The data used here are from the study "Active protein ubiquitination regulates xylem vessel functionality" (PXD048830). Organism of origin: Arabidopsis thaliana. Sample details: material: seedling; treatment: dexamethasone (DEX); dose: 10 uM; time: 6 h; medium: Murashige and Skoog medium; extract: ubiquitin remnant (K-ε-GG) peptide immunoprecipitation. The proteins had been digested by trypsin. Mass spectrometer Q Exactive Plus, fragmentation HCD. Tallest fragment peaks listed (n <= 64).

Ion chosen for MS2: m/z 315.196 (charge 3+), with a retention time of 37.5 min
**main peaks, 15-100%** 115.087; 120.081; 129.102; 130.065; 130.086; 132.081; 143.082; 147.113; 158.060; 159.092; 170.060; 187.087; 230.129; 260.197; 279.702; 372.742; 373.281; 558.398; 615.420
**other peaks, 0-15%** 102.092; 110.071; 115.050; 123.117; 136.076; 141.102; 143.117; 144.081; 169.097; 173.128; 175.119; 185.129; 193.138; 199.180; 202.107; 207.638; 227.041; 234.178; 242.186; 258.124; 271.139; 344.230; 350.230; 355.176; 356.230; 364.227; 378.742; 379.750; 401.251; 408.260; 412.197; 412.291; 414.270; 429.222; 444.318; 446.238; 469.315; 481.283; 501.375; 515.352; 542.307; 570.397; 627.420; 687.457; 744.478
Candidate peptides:
  AAWK[GG]LLK, 0.50
  AAWK[GG]ILK, 0.50
I/L variants: identical fragment masses.
Observed mass: 942.566 Da
Peak identities for the leading candidate:
- a2+, 115.087
- imm W, 159.092
- y1+, 147.113
- y1-NH3+, 130.086
- y1-H2O+, 129.102
- b2+, 143.082
- y2+, 260.197
- y3+, 373.281
- y4+, 615.420
- int AW-CO, 230.129
- int K[GG]LL, 469.315
- int AW, 258.124
- int K[GG]L, 356.230
- y5++, 401.251
- int WK[GG]L, 542.307
- y2-H2O+, 242.186
- int WK[GG], 429.222